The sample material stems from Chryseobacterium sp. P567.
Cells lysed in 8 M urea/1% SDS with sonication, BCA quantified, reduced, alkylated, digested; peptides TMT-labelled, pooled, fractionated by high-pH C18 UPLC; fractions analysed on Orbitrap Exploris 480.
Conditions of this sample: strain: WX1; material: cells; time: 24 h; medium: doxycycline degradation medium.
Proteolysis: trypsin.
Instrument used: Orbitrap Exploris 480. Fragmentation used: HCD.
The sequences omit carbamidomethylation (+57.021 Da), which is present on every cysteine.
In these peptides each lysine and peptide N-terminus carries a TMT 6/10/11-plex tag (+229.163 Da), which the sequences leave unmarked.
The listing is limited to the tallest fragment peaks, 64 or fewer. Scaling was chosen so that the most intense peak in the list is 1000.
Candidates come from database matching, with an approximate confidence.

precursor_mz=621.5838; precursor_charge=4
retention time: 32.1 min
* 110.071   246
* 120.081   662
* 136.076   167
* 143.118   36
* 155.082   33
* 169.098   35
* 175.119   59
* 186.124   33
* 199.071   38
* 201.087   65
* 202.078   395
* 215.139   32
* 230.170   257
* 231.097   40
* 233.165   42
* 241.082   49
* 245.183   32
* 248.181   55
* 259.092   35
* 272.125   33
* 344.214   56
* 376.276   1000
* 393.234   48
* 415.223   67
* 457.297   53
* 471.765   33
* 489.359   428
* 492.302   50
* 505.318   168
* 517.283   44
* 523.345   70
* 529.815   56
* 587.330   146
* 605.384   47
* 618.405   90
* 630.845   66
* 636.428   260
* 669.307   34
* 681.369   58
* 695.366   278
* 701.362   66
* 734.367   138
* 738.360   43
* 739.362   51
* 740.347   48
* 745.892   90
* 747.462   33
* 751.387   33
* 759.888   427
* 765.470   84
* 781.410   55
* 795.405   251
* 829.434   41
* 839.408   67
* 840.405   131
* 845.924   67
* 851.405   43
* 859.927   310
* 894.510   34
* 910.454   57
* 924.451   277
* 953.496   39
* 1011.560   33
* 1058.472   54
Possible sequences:
1. NIEDKDSEEAQ[Deamidated]EFIK (very high)
Mods: deamidation on Q11 | Formula: C100[13C]12H178N21[15N]3O38 | Calculated monoisotopic mass: 2482.3048 Da | Precursor mass error: +0.5 ppm | From protein: HTH-type transcriptional regulator (EU348_10050, A0A411DMC5) | Order not fixed by the main ion series: E3-D4
What each peak is: y1 = 376.276; y2 = 489.359; y2²⁺ = 245.183; y3 = 636.428; y4 = 765.470; y5 = 894.510; b1 = 344.214; b2 = 457.297; b4 = 701.362; b5²⁺ = 529.815; b6²⁺ = 587.330; b7²⁺ = 630.845; b8²⁺ = 695.366; b9²⁺ = 759.888; b10²⁺ = 795.405; b11²⁺ = 859.927; b12²⁺ = 924.451; y4-H2O = 747.462; int(EA) = 201.087; int(EE-CO) = 231.097; int(EE-H2O) = 241.082; int(EE) = 259.092; immonium F = 120.081; cleaved tag = 230.170